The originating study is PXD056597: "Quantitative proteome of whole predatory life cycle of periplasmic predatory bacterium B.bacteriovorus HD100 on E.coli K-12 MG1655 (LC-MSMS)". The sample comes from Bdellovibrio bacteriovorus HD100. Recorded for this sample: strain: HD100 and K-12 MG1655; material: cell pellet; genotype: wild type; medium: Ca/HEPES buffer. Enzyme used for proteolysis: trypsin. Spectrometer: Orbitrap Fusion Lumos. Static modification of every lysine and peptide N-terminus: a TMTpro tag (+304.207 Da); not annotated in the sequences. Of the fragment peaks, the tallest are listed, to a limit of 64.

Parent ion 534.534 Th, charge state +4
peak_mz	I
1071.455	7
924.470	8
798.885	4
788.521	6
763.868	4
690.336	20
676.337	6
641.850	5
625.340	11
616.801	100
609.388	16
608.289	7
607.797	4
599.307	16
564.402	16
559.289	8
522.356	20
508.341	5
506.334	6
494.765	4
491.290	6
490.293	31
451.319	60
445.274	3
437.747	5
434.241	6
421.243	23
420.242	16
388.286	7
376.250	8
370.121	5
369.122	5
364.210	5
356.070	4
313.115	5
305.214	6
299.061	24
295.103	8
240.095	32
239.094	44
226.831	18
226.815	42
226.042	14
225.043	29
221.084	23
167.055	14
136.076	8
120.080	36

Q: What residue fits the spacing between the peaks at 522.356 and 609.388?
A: Gap: 87.032 | Match: serine (S) | Residue mass: 87.032

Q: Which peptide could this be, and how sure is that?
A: RHEFNEDFFSAK (99%)

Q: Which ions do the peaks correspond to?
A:
120.080 imm F
305.214 tag ion
364.210 b3^2+
437.747 b4^2+
451.319 y1
494.765 b5^2+
522.356 y2
559.289 b6^2+
607.797 b7-18^2+
608.289 b7-17^2+
609.388 y3
616.801 b7^2+
690.336 b8^2+
763.868 b9^2+

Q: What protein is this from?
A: Putative cyclic beta-1,2-glucan modification protein (Bd1673, Q6MMF9), residues 443 to 454.